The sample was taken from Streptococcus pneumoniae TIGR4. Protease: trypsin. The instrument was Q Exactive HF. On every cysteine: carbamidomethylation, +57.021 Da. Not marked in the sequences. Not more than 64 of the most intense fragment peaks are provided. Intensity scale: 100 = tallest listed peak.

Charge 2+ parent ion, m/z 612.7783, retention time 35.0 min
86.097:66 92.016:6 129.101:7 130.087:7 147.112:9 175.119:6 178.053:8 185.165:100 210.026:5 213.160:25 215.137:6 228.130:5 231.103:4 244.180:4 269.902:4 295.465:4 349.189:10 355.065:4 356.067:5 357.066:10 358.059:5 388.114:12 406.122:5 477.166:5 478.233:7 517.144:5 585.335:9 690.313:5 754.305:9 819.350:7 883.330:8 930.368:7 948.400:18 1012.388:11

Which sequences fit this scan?
VIEEM(ox)EEAMK
How sure: high
Alternatives: none

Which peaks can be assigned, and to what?
86.097 = imm L/I; 129.101 = y1-H2O; 130.087 = y1-NH3; 147.112 = y1; 185.165 = a2; 213.160 = b2; 349.189 = y3; 388.114 = int(EEM(ox)-H2O); 406.122 = int(EEM(ox)); 477.166 = int(M(ox)EEA); 478.233 = y4; 690.313 = y6-CH4SO; 754.305 = y6; 819.350 = y7-CH4SO; 948.400 = y8-CH4SO; 1012.388 = y8

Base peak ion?
It is a2 at m/z 185.165: the first 2 residues (VI), charge 1+, minus CO.

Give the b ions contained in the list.
b2.

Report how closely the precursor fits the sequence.
Calc. m/z 612.7780, error +0.5 ppm.

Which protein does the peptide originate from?
Translation initiation factor IF-2 (infB, Q97S57), residues 845 to 854.